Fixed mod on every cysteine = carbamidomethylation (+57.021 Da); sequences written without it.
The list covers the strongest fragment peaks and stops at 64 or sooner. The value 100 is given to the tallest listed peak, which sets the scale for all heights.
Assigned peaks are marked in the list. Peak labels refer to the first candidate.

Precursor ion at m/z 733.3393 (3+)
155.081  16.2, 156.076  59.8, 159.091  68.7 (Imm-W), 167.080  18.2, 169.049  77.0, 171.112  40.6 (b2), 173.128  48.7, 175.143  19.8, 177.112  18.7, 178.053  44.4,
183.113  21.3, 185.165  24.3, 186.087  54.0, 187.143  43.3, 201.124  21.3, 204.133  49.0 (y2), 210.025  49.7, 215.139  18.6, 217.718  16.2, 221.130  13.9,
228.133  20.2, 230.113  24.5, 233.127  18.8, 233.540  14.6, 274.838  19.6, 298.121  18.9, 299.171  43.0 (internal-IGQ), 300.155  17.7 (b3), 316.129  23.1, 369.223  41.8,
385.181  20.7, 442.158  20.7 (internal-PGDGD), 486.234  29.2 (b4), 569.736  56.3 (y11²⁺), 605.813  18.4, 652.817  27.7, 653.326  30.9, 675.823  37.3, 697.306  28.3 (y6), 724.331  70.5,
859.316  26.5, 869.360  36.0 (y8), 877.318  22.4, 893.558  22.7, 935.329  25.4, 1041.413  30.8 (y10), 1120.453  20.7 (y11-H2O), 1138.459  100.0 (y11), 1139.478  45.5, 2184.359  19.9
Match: GLEWIGQIYPGDGDTNYN[+0.9840]GK (prob. 80%); GLEWIGQIYPGDGDTN[+0.9840]YNGK (prob. 5%)
These differ only in where the modification sits.
Observed mass: 2196.996 Da

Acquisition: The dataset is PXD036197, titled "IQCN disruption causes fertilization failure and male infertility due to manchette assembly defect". The sample analysed here came from Mus musculus. Sample details: strain: C57BL/6J; material: testis; time: 8 weeks of age; extract: calmodulin immunoprecipitation eluate. Enzymatic digestion was performed using trypsin. Instrument used: Q Exactive HF. Fragment m/z values are singly charged equivalents where a charge could be assigned, and as recorded otherwise.